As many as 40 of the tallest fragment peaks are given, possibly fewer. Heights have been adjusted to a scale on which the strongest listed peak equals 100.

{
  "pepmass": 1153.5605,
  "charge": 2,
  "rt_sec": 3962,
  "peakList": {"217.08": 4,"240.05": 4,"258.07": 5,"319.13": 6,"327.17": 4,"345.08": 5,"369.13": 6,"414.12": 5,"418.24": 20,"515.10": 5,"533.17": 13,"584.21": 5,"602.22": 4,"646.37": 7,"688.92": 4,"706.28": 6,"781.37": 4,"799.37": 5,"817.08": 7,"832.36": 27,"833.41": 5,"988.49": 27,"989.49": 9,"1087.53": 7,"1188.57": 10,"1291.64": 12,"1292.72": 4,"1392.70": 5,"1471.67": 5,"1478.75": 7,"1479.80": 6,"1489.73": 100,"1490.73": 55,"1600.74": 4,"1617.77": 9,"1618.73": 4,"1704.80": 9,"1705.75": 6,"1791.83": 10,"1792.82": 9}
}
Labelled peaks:
y3	319.13
y4	418.24
y5	533.17
y7	832.36
y9	988.49
y10	1087.53
y11	1188.57
y12	1291.64
y13	1392.70
y14	1489.73
y15	1617.77
y16	1704.80
y17	1791.83
b3	258.07
b6	602.22
y14-H2O	1471.67
y15-NH3	1600.74
b3-H2O	240.05
b4-H2O	369.13
b6-H2O	584.21
b8-H2O	799.37
y7 M+1	833.41
y9 M+1	989.49
y12 M+1	1292.72
y14 M+1	1490.73
y15 M+1	1618.73
y16 M+1	1705.75
y17 M+1	1792.82
Candidate sequences:
1. VASEQSSQPTCTVGVWIDVGSR (confident, 99%)
Modified residues: none
Monoisotopic mass: 2305.1009 Da
Mass error: +2.4 ppm
Explained intensity: 85%
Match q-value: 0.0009
Protein match: Cytochrome b-c1 complex subunit 1, mitochondrial (UQCRC1, P31930)
Position in protein: 59-80
Neutral mass: 2305.106 Da

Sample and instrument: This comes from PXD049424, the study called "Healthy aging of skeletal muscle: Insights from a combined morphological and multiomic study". Sample from Homo sapiens. Sample details: material: skeletal muscle biopsy; clinical group: healthy (no neuromuscular disorder); extract: whole tissue protein lysate, tryptic digest. Digestion enzyme: trypsin. MS2 spectra: HCD, acquired on Orbitrap Fusion Lumos. Fragment masses are of low resolution, good to about 0.5 m/z.